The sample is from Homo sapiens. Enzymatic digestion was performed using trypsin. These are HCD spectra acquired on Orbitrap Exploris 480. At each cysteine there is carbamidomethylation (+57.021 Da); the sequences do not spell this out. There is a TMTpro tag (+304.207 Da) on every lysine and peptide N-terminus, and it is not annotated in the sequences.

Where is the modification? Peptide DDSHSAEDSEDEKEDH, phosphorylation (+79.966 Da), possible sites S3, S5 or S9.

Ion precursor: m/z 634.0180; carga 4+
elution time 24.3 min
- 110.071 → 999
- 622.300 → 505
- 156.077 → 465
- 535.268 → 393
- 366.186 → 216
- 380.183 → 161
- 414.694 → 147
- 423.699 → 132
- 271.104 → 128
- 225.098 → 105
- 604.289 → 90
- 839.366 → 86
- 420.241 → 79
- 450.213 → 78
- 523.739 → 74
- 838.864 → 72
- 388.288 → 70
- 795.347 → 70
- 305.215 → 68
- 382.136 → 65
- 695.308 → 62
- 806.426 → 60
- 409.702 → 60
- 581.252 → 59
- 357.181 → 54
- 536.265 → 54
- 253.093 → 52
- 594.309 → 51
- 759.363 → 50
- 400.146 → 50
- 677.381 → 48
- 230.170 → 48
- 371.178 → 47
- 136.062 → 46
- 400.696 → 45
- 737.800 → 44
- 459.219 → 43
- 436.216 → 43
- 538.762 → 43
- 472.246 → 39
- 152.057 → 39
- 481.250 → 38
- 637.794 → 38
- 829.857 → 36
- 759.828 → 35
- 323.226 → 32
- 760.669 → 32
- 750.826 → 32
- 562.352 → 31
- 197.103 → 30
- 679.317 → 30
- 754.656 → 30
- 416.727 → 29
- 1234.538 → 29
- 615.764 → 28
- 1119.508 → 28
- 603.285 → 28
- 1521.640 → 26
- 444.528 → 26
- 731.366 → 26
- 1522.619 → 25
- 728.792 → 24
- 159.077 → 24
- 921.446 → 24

The fragment evidence, b5++ at 423.699, b7++ at 523.739 and b8++ at 581.252, agrees with S9 but not with S5. b4++ at 380.183, b5++ at 423.699 and b3 at 622.300 will fit S9 but will not fit S3. The position is S9, as in DDSHSAEDS(ph)EDEKEDH.

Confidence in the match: 99%
Explained peaks:
m/z 110.071: imm H
m/z 156.077: y1
m/z 159.077: internal-SA
m/z 197.103: internal-SH-CO
m/z 225.098: internal-SH
m/z 253.093: y2-H2O
m/z 271.104: y2
m/z 305.215: cleaved tag
m/z 371.178: b4-H2O++
m/z 380.183: b4++
m/z 382.136: y3-H2O
m/z 400.146: y3
m/z 414.694: b5-H2O++
m/z 416.727: y4++
m/z 420.241: b1
m/z 423.699: b5++
m/z 450.213: b6-H2O++
m/z 459.219: b6++
m/z 472.246: y5-H2O++
m/z 481.250: y5++
m/z 523.739: b7++
m/z 535.268: b2
m/z 538.762: y6++
m/z 562.352: internal-EK
m/z 581.252: b8++
m/z 594.309: a3
m/z 603.285: y7++
m/z 604.289: b3-H2O
m/z 615.764: b9-H3PO4++
m/z 622.300: b3
m/z 637.794: y8-H3PO4++
m/z 677.381: internal-DEK
m/z 695.308: y9-H3PO4++
m/z 731.366: a4
m/z 737.800: b11-H3PO4++
m/z 759.363: b4
m/z 759.828: y10-H3PO4++
m/z 795.347: y11-H3PO4++
m/z 806.426: internal-EDEK
m/z 838.864: y12-H3PO4++
m/z 839.366: y12-H3PO4++ isotope